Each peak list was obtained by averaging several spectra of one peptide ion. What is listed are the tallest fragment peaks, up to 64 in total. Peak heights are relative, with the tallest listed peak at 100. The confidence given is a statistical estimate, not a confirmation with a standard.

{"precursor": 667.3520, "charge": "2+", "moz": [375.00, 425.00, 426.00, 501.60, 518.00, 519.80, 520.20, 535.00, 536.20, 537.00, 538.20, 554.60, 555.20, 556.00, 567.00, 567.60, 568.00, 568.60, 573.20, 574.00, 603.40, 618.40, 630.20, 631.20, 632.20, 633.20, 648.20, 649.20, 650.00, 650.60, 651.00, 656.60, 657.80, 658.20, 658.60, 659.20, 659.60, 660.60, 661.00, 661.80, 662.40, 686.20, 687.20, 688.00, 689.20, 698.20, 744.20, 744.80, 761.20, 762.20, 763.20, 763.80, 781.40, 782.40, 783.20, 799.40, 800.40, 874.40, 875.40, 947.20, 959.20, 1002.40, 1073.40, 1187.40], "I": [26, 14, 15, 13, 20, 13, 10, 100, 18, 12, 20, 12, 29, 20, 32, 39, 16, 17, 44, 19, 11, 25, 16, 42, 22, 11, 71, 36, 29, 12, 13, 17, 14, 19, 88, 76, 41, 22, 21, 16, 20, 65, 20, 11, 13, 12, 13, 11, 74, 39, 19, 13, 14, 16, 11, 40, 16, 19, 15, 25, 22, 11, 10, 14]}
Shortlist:
1. SLMQIILC[+57.0215]NNK | secure
Modifications: carbamidomethylation on C8 | Monoisotopic mass: 1332.6894 Da | Matched intensity: 55% | Residues whose order the peaks leave open: S1-L2
Peak identities: y3 = 375.00 | y8(2+) = 501.60 | y4-NH3 = 518.00 | y4 = 535.00 | b5-H2O = 555.20 | y9(2+) = 567.60 | b5 = 573.20 | y5 = 648.20 | y5 13C = 649.20 | p-H2O(2+) = 658.60 | p-NH3(2+) = 659.20 | b6 = 686.20 | b6 13C = 687.20 | y6-NH3 = 744.20 | y6 = 761.20 | y6 13C = 762.20 | b7 = 799.40 | b7 13C = 800.40 | y7 = 874.40 | b8 = 959.20 | y8 = 1002.40 | b9 = 1073.40 | b10 = 1187.40

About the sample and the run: The biological source of the sample is Danio rerio. For these spectra the fragmentation method was CID. Expect fragment mass errors of up to 0.5 m/z.